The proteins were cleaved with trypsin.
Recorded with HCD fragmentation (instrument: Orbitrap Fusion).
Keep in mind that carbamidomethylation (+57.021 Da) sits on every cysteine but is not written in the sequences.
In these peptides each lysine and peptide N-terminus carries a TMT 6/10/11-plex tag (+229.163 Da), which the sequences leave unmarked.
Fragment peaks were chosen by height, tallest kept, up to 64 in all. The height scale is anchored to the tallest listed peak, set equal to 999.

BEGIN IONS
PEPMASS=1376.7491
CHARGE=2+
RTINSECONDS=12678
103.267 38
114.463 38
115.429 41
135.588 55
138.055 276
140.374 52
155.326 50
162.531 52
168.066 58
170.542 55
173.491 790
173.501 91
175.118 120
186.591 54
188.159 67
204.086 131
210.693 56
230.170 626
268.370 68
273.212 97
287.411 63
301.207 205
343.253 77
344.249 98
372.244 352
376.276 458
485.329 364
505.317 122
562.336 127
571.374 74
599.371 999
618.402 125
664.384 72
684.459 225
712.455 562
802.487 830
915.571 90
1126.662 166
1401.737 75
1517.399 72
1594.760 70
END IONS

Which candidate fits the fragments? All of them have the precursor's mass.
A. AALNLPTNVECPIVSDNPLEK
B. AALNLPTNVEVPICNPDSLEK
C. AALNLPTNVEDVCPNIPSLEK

C - AALNLPTNVEDVCPNIPSLEK. Match counts for b and y ions: 8 for A, 9 for B and 11 for C.

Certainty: 0.99
Peak assignments: b4 = 599.371, y5 = 802.487, whole tag = 230.170, b5 = 712.455, y1 = 376.276, b3 = 485.329, b2 = 372.244, a5 = 684.459, b1 = 301.207, y8 = 1126.662, y3 = 618.402, y2 = 505.317, a2 = 344.249, a1 = 273.212, y6 = 915.571, a4 = 571.374